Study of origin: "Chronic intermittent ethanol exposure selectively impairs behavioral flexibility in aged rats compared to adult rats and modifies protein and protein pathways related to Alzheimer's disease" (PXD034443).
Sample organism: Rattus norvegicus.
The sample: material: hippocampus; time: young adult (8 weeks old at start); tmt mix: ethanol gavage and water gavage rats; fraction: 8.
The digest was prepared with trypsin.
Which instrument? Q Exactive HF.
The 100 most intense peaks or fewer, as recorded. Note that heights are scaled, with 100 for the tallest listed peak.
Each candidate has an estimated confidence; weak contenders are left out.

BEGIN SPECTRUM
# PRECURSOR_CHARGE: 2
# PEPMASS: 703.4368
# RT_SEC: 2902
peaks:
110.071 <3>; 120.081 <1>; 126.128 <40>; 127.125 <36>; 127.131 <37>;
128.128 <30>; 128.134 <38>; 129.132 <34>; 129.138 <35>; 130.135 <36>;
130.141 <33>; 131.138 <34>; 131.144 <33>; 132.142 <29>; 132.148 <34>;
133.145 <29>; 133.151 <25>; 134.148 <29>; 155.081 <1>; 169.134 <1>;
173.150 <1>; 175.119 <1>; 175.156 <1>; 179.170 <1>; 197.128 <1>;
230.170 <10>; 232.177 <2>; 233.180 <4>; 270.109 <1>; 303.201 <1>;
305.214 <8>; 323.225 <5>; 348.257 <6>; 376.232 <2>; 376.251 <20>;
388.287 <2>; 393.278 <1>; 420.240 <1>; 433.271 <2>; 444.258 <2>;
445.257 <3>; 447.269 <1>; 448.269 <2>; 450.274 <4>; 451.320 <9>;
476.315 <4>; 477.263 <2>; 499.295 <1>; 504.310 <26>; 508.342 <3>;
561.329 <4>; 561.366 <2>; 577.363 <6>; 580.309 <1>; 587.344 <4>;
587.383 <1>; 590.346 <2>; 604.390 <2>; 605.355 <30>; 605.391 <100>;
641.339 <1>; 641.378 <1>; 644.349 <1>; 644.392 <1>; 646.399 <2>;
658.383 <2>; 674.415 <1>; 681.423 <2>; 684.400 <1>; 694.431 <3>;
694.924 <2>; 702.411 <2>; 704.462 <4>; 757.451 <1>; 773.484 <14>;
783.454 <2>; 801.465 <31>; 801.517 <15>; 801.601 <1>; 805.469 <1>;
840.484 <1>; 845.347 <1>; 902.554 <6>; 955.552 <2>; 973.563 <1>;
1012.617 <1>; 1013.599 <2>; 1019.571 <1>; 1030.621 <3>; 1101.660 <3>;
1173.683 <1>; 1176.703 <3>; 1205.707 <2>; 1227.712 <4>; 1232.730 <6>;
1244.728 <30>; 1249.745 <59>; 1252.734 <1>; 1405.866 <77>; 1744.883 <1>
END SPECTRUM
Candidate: [TMTpro]-AQTPVPGK[TMTpro]
Confidence: 99%
PTMs: a TMTpro tag on the N-terminus and a TMTpro tag on K8
Formula: C51[13C]14H110N12[15N]4O17
Calculated monoisotopic mass: 1404.8586 Da
Precursor mass error: +0.3 ppm
Matched intensity: 78%
Backbone bonds with an ion: 6 of 7
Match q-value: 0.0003
Precursor neutral mass: 1404.859 Da
Residues whose order the peaks leave open: P4-V5
Labelled peaks: 451.320 -> y1, 508.342 -> y2, 605.391 -> y3, 801.517 -> y5, 902.554 -> y6, 1030.621 -> y7, 376.251 -> b1, 504.310 -> b2, 605.355 -> b3, 955.552 -> b7, 587.383 -> y3-H2O, 1012.617 -> y7-H2O, 1013.599 -> y7-NH3, 587.344 -> b3-H2O, 684.400 -> b4-H2O, 348.257 -> a1, 476.315 -> a2, 577.363 -> a3, 694.431 -> p-H2O 2+, 694.924 -> p-NH3 2+, 1405.866 -> p, 155.081 -> PG internal, 169.134 -> PV-CO internal, 197.128 -> PV internal, 305.214 -> tag ion, 126.128 -> reporter, 127.125 -> reporter, 127.131 -> reporter, 128.128 -> reporter, 128.134 -> reporter, 129.132 -> reporter, 129.138 -> reporter, 130.135 -> reporter, 130.141 -> reporter, 131.138 -> reporter, 131.144 -> reporter, 132.142 -> reporter, 132.148 -> reporter, 133.145 -> reporter, 133.151 -> reporter, 134.148 -> reporter